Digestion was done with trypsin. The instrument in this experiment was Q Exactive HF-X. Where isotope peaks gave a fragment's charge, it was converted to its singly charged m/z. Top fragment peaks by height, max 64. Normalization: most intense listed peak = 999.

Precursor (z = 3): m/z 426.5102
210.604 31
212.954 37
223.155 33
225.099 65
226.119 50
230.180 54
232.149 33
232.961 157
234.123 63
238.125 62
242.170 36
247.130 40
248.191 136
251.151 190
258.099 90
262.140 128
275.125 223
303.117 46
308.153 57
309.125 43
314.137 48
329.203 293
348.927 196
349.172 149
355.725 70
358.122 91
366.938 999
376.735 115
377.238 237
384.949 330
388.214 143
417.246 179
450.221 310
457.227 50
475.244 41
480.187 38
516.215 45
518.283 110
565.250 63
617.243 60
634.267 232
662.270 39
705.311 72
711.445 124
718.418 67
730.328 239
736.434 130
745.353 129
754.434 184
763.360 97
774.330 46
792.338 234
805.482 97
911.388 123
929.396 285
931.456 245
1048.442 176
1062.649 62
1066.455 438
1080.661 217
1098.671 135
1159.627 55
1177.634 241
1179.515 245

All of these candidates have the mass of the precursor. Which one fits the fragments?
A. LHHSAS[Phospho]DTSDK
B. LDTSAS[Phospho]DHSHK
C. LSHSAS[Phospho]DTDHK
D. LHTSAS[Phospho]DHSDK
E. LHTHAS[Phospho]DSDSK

The answer is A. For the b and y ions, the match counts are 8 for A, 0 for B, 0 for C, 3 for D and 2 for E.

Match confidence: 99%
Assignments:
- 262.140: y(2)
- 349.172: y(3)
- 450.221: y(4)
- 565.250: y(5)
- 251.151: b(2)
- 388.214: b(3)
- 475.244: b(4)
- 238.125: b(4)(2+)
- 634.267: y(6)-98
- 705.311: y(7)-98
- 792.338: y(8)-98
- 929.396: y(9)-98
- 1066.455: y(10)-98
- 457.227: b(4)-18
- 308.153: b(6)-98(2+)
- 730.328: b(7)-98
- 223.155: a(2)